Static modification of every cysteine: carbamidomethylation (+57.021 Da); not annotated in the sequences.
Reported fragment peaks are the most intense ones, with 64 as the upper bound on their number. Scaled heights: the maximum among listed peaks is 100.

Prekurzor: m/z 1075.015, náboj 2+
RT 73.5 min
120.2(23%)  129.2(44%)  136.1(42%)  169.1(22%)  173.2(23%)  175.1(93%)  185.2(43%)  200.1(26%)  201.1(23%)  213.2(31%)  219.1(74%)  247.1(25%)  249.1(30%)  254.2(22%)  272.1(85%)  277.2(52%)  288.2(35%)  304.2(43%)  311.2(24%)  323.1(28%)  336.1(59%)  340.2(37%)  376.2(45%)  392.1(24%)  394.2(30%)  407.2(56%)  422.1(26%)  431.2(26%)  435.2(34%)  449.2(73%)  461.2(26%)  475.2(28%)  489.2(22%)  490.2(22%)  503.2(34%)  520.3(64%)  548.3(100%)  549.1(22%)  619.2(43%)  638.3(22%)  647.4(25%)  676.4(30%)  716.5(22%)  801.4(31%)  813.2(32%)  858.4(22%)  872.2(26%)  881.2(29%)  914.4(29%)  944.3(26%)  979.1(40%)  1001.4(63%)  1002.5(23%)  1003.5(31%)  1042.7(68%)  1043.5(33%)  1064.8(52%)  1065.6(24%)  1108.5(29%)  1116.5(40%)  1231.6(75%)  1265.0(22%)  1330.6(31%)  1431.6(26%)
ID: VGDYLVATVDDSTHQMEIR, probability 0.99
Mods: none; Bond coverage: 12 of 18; Precursor neutral mass: 2148.015 Da; Stretches of unproven order: V1-D3, L5-V6, T13-H14, Q15-E17
Assignments: {"y1": 175.1, "y2": 288.2, "y5": 676.4, "y7": 914.4, "y8": 1001.4, "y9": 1116.5, "y10": 1231.6, "y11": 1330.6, "y12": 1431.6, "y12(2+)": 716.5, "b3": 272.1, "b4": 435.2, "b6": 647.4, "b3-H2O": 254.2, "a2": 129.2, "a4": 407.2, "a5": 520.3, "y4 or b5": 548.3, "b8-H2O or y14(2+)": 801.4, "imm(Y)": 136.1, "y8 13C": 1002.5}

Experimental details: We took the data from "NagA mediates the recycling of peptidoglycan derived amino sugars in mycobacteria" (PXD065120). Sample: Mycolicibacterium smegmatis. Experimental condition: material: whole cells; medium: Middlebrook 7H9; time: mid-exponential phase (OD600 0.8); genotype: nagA deletion mutant. Peptides were generated by digestion with trypsin. Spectra were acquired on Orbitrap Fusion. Fragment tolerance: 0.5 m/z.